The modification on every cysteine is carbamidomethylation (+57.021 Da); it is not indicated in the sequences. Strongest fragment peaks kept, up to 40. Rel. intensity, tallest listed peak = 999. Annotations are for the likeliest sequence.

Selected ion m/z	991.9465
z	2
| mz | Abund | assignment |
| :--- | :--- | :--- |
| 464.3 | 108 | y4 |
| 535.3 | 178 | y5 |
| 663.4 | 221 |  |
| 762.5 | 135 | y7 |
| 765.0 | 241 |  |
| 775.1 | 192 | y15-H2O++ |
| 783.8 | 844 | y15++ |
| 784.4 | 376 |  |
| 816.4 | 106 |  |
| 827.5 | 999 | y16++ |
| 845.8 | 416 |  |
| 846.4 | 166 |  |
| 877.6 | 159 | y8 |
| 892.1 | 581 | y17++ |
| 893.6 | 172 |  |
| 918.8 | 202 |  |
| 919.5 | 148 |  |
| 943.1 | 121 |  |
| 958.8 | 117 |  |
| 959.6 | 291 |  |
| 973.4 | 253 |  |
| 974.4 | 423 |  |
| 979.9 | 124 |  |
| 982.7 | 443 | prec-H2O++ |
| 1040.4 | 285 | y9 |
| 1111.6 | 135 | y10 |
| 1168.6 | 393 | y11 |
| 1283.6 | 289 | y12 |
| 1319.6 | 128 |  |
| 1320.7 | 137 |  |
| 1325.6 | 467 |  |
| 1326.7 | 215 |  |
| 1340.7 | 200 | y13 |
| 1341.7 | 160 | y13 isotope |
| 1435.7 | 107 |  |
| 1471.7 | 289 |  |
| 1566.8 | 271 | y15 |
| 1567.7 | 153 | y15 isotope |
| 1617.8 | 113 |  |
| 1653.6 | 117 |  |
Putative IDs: {"TVESPEGN[+0.9840]GAYDNLATDTK": "99%"}
Mods: deamidation on N8
Share of listed intensity explained: 53%
Bonds covered: 12 of 18
Measured neutral mass: 1981.878 Da
Residues the ladder does not order: T1-V2, P5-E6, N13-L14, T16-K19

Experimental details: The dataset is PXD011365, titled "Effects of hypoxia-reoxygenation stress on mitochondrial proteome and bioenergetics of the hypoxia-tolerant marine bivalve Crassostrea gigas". The material is from Magallana gigas. The sample: material: gill mitochondria; extract: phosphoprotein-enriched mitochondrial proteins. Digestion: trypsin. Low-resolution MS/MS; allow 0.5 m/z on fragment masses.